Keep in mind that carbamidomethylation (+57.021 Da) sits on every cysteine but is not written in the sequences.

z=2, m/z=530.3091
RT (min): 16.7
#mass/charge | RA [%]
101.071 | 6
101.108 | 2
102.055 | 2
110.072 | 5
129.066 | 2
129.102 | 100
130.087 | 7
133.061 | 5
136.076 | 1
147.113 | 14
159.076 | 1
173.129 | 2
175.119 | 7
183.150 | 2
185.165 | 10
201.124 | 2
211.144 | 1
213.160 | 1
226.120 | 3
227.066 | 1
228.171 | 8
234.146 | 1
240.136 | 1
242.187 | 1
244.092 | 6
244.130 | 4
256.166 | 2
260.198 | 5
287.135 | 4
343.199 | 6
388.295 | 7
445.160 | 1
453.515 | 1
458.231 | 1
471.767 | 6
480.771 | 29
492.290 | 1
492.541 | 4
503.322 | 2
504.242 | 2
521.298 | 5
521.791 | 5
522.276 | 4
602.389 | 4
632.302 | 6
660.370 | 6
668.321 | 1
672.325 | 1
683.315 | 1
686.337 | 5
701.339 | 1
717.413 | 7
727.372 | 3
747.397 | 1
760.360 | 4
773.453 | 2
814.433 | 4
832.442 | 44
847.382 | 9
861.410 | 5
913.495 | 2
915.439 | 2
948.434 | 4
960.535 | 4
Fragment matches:
147.113	y1
260.198	y2
388.295	y3
503.322	y4
602.389	y5
717.413	y6
832.442	y7
960.535	y8
480.771	y8²⁺
228.171	b2
343.199	b3
458.231	b4
672.325	b6
913.495	b8
129.102	y1-H2O
130.087	y1-NH3
242.187	y2-H2O
814.433	y7-H2O
471.767	y8-H2O²⁺
211.144	b2-NH3
521.298	parent-H2O²⁺
521.791	parent-NH3²⁺
244.130	int(KD)
445.160	int(DDVD)
101.108	K immonium
Proposed peptide: VKDDVDKLK
How sure: near certain
Other possibilities: none found
Mods: none
Share of listed intensity explained: 68%
Cleavages seen: 8 of 8
Precursor neutral mass: 1058.604 Da
Order not shown by the fragments: none
Probably co-isolated: LSTQQEAER (2+), giving y1 175.119, b2 201.124, y4 504.242, y5 632.302, y6 760.360, y7 861.410

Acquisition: Sampled organism(s): Homo sapiens. Conditions of this sample: strain: HEK293T; medium: DMEM with 10% fetal calf serum and 2 mM glutamine; method: Q Exactive, HCD, label-free. The protease here was trypsin. Dissociation method: HCD.